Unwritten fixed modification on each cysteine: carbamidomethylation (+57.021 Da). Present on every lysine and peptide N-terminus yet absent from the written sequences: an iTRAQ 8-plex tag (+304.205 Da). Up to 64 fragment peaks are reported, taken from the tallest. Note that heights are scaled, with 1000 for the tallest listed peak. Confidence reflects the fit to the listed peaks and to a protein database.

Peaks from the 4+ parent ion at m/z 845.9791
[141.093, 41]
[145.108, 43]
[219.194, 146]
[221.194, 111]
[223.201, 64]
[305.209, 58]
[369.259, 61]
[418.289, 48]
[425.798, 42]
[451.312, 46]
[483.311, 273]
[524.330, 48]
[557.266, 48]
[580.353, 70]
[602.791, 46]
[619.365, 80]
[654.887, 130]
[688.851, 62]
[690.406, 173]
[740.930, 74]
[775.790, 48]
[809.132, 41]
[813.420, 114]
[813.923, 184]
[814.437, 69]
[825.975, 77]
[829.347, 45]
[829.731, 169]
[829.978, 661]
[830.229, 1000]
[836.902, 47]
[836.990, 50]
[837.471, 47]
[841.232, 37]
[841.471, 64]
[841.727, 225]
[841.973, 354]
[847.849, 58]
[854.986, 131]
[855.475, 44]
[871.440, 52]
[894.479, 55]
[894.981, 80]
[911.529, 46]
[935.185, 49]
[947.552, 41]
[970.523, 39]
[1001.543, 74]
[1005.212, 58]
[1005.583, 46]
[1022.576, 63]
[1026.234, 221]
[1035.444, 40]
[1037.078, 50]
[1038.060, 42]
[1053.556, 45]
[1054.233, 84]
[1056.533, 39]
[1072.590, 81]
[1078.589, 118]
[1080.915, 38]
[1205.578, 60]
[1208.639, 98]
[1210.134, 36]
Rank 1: KLDASNAATLDIAKVDM(ox)DEK, 99%
Formula: C118[13C]28H250N36[15N]4O47S
Calculated mass: 3379.8944 Da
Precursor error: -2.1 ppm
Intensity explained: 61%
Bond coverage: 13 of 19
Protein: Transaldolase (PTTT1_LOCUS7228, A0A8J9X1Q8)
Residues: 188-207
Taxon: Phaeodactylum tricornutum
Precursor neutral mass: 3379.887 Da
Residues whose order the peaks leave open: A4-N6, A13-K14, V15-D18
Interpreted peaks: y1 (451.312) | y2 (580.353) | y6 (1056.533) | y9^2+ (836.990) | y10^2+ (894.479) | y12^2+ (1001.543) | y13^2+ (1037.078) | y14^2+ (1072.590) | y17^2+ (1208.639) | b1^2+ (369.259) | b2^2+ (425.798) | b3^2+ (483.311) | b6^2+ (619.365) | b7^2+ (654.887) | b8^2+ (690.406) | b9^2+ (740.930) | b11^2+ (854.986) | b12^2+ (911.529) | b14^3+ (775.790) | prec-CH4SO^4+ (829.978) | prec-H2O^4+ (841.471) | prec-NH3^4+ (841.727) | tag ion (305.209) | prec-CH4SO^4+ isotope (830.229) | prec-NH3^4+ isotope (841.973) | y10^2+ isotope (894.981)

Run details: Taxon: Phaeodactylum tricornutum. Recorded for this sample: material: cells. The protease here was trypsin. The spectra were recorded on LTQ Orbitrap Velos.